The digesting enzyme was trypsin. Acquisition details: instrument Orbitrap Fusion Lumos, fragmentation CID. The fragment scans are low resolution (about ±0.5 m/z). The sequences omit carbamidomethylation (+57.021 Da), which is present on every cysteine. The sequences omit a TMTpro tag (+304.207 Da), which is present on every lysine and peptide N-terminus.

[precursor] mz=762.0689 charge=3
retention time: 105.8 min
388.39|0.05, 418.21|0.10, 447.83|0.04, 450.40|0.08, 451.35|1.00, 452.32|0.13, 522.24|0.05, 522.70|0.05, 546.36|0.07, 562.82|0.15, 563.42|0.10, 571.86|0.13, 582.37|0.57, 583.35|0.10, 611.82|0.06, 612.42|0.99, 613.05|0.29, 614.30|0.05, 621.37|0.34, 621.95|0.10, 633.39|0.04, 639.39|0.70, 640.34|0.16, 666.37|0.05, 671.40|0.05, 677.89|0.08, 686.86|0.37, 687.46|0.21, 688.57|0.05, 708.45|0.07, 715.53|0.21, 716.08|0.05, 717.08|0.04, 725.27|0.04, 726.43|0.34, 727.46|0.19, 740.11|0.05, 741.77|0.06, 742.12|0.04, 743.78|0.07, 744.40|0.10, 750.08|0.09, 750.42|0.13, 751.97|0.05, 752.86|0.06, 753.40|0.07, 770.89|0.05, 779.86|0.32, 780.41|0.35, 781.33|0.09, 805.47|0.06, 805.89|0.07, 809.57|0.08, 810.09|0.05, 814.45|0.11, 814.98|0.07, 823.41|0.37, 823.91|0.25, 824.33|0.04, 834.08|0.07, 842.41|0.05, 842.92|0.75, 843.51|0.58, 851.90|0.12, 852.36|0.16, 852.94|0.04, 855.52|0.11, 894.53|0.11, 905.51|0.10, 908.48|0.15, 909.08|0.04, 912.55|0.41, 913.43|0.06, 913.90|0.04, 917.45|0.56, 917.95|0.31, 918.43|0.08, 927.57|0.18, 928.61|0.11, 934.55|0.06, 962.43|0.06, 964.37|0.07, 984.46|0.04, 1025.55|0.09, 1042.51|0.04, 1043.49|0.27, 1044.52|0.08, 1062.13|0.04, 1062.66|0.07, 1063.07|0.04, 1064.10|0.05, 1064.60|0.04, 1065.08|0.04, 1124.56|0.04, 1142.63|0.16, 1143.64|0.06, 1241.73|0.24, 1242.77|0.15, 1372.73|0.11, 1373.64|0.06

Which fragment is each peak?
y1+ = 451.35, y2+ = 582.37, y3+ = 639.39, y4+ = 726.43, y5+ = 855.52, y6+ = 912.55, y7+ = 1043.49, y7++ = 522.24, y12++ = 752.86, b1+ = 418.21, b2+ = 546.36, b3+ = 633.39, b5+ = 927.57, b9+ = 1241.73, b10+ = 1372.73, b10++ = 686.86, b11++ = 715.53, b12++ = 779.86, b13++ = 823.41, b14++ = 852.36, b15++ = 917.45, y4-H2O+ = 708.45, y6-H2O+ = 894.53, y7-H2O+ = 1025.55, b9-H2O++ = 612.42, b13-H2O++ = 814.45, b14-H2O++ = 842.92, b15-H2O++ = 908.48, b8-H2O++ or y8-H2O++ = 562.82, y8++ or b8++ = 571.86, b9++ or y3-H2O+ = 621.37, y8+ or b8+ = 1142.63, y1+ iso1 = 452.32, y2+ iso1 = 583.35, y3+ iso1 = 640.34, y4+ iso1 = 727.46, y6+ iso1 = 913.43, b5+ iso1 = 928.61, y7+ iso1 = 1044.52, b9+ iso1 = 1242.77, b10+ iso1 = 1373.64

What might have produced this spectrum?
1. LQSFFGGTVMGESGMK [high, 99%]

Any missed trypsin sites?
No site was missed.

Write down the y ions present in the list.
y1, y2, y3, y4, y5, y6, y7 and y12.

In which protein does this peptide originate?
Integrin alpha-3 (ITGA3, P26006), residues 771 to 786.

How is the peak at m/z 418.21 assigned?
The ion at m/z 418.21 is b1+, corresponding to the first residue (L), charge 1+.